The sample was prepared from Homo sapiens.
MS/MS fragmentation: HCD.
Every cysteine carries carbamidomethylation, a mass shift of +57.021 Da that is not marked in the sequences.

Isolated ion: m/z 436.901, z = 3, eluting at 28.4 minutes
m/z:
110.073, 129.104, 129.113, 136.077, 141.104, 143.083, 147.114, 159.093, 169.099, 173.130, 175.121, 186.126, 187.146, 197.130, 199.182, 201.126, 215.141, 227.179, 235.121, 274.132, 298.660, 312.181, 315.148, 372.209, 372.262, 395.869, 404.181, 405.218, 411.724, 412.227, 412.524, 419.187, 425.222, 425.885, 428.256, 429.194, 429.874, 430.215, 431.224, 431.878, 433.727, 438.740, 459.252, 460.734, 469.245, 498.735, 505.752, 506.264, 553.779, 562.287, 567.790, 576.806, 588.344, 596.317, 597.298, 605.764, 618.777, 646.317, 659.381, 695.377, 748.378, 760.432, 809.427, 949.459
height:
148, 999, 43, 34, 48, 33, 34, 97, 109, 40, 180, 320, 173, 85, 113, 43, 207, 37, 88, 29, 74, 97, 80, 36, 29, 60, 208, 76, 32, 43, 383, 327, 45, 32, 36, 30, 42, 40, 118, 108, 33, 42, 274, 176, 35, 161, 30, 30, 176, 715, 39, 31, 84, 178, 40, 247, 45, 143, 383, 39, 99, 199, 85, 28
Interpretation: GKWQIVHFHR as its M+1 isotope [likely]; alternatively GKWQ[Deamidated]IVHFHR [long shot]
The 1 Da shift has two readings: isotope or deamidation.
Source protein: Calcium/calmodulin-dependent protein kinase type II subunit alpha (CAMK2A, Q9UQM7)
Position in protein: 460-469
Precursor neutral mass: 1307.681 Da (M+1 peak)
Fragment matches under the best match: 186.126 b2, 459.252 y3, 175.121 y1, 596.317 y4, 110.073 imm. H, 169.099 b2-NH3, 312.181 y2, 159.093 imm. W, 298.660 y4++, 129.113 imm. R, 695.377 y5, 372.209 b3